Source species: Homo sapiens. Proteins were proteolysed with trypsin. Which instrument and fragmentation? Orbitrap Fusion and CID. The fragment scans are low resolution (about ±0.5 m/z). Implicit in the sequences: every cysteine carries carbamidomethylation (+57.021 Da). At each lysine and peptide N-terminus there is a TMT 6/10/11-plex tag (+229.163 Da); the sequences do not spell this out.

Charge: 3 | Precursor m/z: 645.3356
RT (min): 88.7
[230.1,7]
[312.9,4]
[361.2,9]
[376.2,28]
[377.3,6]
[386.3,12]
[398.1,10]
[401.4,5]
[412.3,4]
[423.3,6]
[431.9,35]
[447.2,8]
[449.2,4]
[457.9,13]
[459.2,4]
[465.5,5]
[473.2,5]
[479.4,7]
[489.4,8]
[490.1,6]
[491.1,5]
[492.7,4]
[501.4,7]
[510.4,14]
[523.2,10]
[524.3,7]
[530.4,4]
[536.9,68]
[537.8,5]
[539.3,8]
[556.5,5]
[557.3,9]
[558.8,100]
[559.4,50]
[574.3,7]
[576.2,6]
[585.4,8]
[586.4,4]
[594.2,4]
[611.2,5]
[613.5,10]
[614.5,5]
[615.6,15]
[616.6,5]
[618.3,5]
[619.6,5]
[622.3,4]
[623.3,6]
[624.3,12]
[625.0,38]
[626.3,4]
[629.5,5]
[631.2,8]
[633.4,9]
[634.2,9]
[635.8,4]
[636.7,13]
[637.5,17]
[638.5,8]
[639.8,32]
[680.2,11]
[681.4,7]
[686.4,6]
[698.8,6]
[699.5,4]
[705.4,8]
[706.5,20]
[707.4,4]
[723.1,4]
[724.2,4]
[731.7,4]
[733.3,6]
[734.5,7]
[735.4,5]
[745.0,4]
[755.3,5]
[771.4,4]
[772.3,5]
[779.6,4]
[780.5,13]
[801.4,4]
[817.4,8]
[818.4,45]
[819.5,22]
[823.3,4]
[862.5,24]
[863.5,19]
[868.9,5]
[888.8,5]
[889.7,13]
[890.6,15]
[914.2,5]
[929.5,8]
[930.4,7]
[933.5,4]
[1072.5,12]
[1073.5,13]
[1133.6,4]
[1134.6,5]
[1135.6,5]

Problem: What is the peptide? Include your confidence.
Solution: EAGHFWDPQNFK 0.99

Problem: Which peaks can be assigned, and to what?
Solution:
376.2 → y1+
377.3 → y1+ isotope
386.3 → b5++
412.3 → b2-H2O+
431.9 → y5++
489.4 → y6++
523.2 → y2+
536.9 → b7++
585.4 → b8++
624.3 → b4+
637.5 → y3+
638.5 → y3+ isotope
706.5 → b10++
771.4 → b5+
862.5 → y5+
1072.5 → b7+

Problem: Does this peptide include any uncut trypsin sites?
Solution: Zero missed sites.

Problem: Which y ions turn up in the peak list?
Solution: y1, y2, y3, y5 and y6.

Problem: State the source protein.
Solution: Rho guanine nucleotide exchange factor 17 (ARHGEF17, Q96PE2), residues 1799 to 1810.